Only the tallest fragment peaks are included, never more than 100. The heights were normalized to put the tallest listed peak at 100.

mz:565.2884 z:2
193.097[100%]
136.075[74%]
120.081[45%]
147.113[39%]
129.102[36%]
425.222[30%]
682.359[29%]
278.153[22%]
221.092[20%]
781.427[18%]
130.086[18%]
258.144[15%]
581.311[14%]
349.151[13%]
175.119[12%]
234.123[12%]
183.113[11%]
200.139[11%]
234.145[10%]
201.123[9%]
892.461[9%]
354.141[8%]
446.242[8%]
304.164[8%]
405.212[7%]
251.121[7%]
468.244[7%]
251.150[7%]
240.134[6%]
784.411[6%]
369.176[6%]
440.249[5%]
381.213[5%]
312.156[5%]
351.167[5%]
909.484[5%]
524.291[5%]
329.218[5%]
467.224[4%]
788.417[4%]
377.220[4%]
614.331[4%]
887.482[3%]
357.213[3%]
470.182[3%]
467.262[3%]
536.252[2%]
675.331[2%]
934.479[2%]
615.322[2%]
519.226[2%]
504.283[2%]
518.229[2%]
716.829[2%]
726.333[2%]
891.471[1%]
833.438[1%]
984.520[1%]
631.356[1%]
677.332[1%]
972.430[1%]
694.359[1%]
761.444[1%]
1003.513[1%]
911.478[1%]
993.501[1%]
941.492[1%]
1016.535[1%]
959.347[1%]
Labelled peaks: y(1) +K 147.113, y(2) +M 278.153, y(3) +F 425.222, y(4) +V 524.291, y(5) +G 581.311, y(6) +T 682.359, y(7) +V 781.427, y(8) +Q 909.484, b(2) +GY 221.092, b(3) +Q 349.151, y(1)-H2O 129.102, y(1)-NH3 130.086, y(8)-H2O 891.471, y(8)-NH3 892.461, y(8)-H2O^2 446.242, a(2) 193.097, int VT-H2O 183.113, int VT 201.123, int VTG-H2O 240.134, int VTG 258.144, int GVF 304.164, int VTGV 357.213, int TGVF 405.212, imm(F) 120.081, imm(Y) 136.075
Plausible peptides: {"GYQVTGVFMK": "99%"}
Monoisotopic mass: 1128.5638 Da
Precursor mass error: -1.3 ppm
Matched intensity: 77%

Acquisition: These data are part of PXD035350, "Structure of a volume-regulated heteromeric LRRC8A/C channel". Organisms in this study: Homo sapiens and Mus musculus. Protease: trypsin. Spectra from Orbitrap Exploris 480.